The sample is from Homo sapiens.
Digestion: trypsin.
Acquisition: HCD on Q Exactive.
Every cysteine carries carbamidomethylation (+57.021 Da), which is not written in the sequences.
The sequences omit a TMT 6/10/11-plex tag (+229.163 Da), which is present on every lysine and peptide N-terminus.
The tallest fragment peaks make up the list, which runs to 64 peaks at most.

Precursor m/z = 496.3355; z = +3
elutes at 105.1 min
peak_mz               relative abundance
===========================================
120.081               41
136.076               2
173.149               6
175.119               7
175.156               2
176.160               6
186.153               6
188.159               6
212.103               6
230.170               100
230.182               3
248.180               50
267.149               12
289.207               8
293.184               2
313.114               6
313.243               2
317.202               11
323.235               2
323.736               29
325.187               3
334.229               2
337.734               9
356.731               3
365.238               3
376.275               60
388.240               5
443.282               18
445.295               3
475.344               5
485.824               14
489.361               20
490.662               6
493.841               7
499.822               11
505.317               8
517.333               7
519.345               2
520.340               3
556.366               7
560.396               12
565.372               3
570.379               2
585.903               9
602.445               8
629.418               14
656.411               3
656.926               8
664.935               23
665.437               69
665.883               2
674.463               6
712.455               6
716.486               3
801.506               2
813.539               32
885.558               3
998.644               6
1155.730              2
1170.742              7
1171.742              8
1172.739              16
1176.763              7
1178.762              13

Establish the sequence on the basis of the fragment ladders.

For the precursor at m/z 496.3355 in charge state 3+, the neutral mass is 1485.985 Da.

y-ion ladder, read starting at the C-terminus, from H2O plus a proton (19.018):
y1 376.275: +357.257 = K(+229.16)
y2 489.361: +113.086 = L/I
y3 602.445: +113.084 = L/I
y4 716.486: +114.041 = N
y5 813.539: +97.053 = P
Taking the last y ion from MH+ leaves 673.45 = maybe K(+229.16) + S, after taking off the terminal +229.16; order not shown

b series, read from the N-terminus, starting from a proton (1.007):
b1 317.202: +316.195 = S with the terminal +229.16
b2 674.463: +357.261 = K(+229.16)
b4 885.558: +211.095 = maybe N + P; order not shown
b5 998.644: +113.086 = L/I
Between the last b ion and the whole peptide (MH+ - H2O): 470.34 = maybe K(+229.16) + L/I; order not shown

Peptide matched to the spectrum: SKPNLLK, computed mass 1485.985 Da. The steps do not tell L from I, so the letters chosen there are not shown by the ladders.

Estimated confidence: 99%
Peak annotations: 230.17 cleaved tag, 376.28 y1, 813.54 y5, 489.36 y2, 443.28 b4^2, 317.20 b1, 499.82 b5^2, 585.90 y6^2, 337.73 b2^2, 602.45 y3, 289.21 a1, 556.37 b6^2, 998.64 b5, 490.66 prec-17^3, 674.46 b2, 325.19 internal PNL, 885.56 b4, 716.49 y4